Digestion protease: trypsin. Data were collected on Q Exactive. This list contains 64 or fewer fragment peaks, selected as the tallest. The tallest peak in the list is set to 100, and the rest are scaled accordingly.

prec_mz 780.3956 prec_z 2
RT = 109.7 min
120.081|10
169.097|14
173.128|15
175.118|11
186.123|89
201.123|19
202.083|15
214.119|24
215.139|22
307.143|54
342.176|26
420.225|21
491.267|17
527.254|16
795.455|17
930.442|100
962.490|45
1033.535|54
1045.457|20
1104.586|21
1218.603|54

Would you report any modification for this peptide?
Yes, specifically carbamidomethylation on C14.

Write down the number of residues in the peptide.
Residue count: 15.

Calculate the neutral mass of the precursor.
Neutral mass = 2 × (m/z − 1.00728) = 1558.777 Da.

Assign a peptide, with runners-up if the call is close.
#1 NVQNAATDAALAIC(+57.02)K | almost certain, 99%

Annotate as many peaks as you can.
y2 +C(+57.02)K (307.143); y3 +I (420.225); y4 +A (491.267); y9 (962.490); y10 +A (1033.535); y11 +A (1104.586); y12 +N (1218.603); b2 +NV (214.119); b3 +Q (342.176); b5 +NA (527.254); a2 (186.123)

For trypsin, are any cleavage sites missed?
No site was missed.

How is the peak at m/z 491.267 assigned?
Ion y4 is the peak at m/z 491.267: the last 4 residues (AICK), charge 1+.

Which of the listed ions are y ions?
y2, y3, y4, y9, y10, y11 and y12.